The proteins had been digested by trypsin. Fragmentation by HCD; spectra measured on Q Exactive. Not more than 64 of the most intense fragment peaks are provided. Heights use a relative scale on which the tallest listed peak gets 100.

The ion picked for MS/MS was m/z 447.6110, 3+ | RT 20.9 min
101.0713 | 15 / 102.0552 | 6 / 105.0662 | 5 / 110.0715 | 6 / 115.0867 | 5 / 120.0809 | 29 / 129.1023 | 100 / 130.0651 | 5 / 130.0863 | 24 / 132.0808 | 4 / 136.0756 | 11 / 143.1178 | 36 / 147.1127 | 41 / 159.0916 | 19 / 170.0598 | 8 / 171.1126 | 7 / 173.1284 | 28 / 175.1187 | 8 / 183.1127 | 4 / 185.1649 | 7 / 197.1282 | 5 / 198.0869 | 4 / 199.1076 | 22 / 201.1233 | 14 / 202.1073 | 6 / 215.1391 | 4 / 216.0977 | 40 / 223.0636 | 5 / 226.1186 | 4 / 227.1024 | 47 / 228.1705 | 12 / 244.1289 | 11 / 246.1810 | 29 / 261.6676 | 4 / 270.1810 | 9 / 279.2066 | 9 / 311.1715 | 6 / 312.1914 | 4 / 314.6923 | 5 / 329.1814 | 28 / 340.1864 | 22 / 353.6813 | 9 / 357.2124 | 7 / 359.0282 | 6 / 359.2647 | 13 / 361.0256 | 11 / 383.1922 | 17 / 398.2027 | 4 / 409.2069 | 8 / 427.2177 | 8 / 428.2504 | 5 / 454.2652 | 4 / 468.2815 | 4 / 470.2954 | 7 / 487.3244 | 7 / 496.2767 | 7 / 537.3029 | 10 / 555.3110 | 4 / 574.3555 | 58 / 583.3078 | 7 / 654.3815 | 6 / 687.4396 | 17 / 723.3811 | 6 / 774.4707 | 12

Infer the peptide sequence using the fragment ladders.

For precursor m/z 447.6110 and charge 3+: neutral mass 1339.811 Da.

y ions: C-terminus first, starting mass water plus a proton (19.018):
y1 147.1127: +128.0949 = K
y2 246.1810: +99.0683 = V
y3 359.2647: +113.0837 = L/I
y4 487.3244: +128.0597 = Q
y5 574.3555: +87.0311 = S
y6 687.4396: +113.0841 = L/I
y7 774.4707: +87.0311 = S
MH+ - last y ion: 566.35 = a stretch that the mass alone does not identify

Stepping through the b ions from the N-terminus, beginning from a proton (1.007):
b2 228.1705: +227.1632 = a gap that may be K + V (this step gives no order)
b4 454.2652: +226.0947 = a gap that may be E + P (this step gives no order)
b6 654.3815: +200.1163 = a gap that may be L/I + S, or T + V (this step gives no order)

Joining the ladders at b 454.2652 and y 774.4707: 113.09 = L/I

Combined: [227.1632 Da][226.0947 Da]LSLSQLVK. These steps give only the mass of each gap. L is written for L/I.

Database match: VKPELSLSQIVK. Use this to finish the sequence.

The gap of 227.1632 is VK, calculated 227.163.
The gap of 226.0947 is PE, calculated 226.095.
Its calculated mass is 1339.808 Da, and the precursor gives 1339.811.

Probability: 99%
What each peak is: 101.0713 (Imm-Q); 102.0552 (Imm-E); 129.1023 (y1-18); 130.0863 (y1-17); 147.1127 (y1); 228.1705 (b2); 246.1810 (y2); 311.1715 (LSQ-18 internal); 329.1814 (LSQ internal); 340.1864 (PEL internal); 359.2647 (y3); 427.2177 (PELS internal); 428.2504 (SQIV internal); 454.2652 (b4); 468.2815 (KPEL internal); 470.2954 (y4-17); 487.3244 (y4); 574.3555 (y5); 654.3815 (b6); 687.4396 (y6); 774.4707 (y7)